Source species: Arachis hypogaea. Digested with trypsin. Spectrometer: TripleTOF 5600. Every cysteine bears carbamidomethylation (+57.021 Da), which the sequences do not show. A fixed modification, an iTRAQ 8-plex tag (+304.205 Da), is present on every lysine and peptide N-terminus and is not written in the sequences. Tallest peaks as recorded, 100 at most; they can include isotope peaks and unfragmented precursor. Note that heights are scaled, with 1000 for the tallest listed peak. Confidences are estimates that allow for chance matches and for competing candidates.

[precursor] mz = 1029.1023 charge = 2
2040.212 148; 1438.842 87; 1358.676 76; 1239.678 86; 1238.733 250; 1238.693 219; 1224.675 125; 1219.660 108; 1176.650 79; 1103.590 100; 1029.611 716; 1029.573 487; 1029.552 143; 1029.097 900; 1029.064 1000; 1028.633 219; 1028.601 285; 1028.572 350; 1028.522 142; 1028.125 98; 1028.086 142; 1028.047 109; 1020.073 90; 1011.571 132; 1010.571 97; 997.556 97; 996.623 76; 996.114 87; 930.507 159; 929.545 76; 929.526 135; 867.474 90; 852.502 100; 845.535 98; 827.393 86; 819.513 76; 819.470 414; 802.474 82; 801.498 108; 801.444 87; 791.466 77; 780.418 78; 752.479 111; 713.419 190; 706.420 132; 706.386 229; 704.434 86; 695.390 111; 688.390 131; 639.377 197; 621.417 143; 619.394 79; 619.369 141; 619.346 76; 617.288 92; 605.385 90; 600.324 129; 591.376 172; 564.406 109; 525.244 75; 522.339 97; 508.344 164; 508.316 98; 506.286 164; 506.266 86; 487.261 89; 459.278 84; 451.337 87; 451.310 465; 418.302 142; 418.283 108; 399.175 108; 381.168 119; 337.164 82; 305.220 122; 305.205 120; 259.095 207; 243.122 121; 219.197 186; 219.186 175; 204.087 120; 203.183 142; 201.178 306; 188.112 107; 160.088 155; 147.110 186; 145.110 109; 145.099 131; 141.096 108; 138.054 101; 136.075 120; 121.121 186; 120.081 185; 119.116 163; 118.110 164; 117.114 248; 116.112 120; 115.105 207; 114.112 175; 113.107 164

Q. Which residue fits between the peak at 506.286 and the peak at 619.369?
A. A difference of 113.083 is observed; it matches leucine or isoleucine (L/I), residue mass 113.084.

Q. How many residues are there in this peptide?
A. The peptide has 13 residues.

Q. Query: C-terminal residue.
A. Lysine (K).

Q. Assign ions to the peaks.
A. 451.310 y(1) +K; 508.344 y(2) +G; 639.377 y(3) +M; 752.479 y(4) +L; 1238.693 y(8); 1438.842 y(10) +SL; 506.286 b(2) +SN; 619.369 b(3) +L; 819.470 b(5) +SL; 1010.571 y(6)-H2O; 688.390 b(4)-H2O; 802.474 b(5)-NH3; 591.376 a(3); 1020.073 precursor-H2O++; 1029.097 precursor++; 113.107 reporter ion; 114.112 reporter ion; 115.105 reporter ion; 116.112 reporter ion; 117.114 reporter ion; 118.110 reporter ion; 119.116 reporter ion; 121.121 reporter ion

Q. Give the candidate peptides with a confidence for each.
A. SNLSLPLFELMGK (confidence 98%)

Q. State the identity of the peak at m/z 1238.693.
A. The m/z 1238.693 peak is y(8), meaning the last 8 residues (PLFELMGK), charge 1+.

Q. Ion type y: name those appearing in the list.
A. y1, y2, y3, y4, y8 and y10.

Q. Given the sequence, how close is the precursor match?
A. By calculation the m/z is 1029.0999, which means an error of +2.4 ppm.

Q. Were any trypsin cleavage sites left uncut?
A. Missed cleavages: none.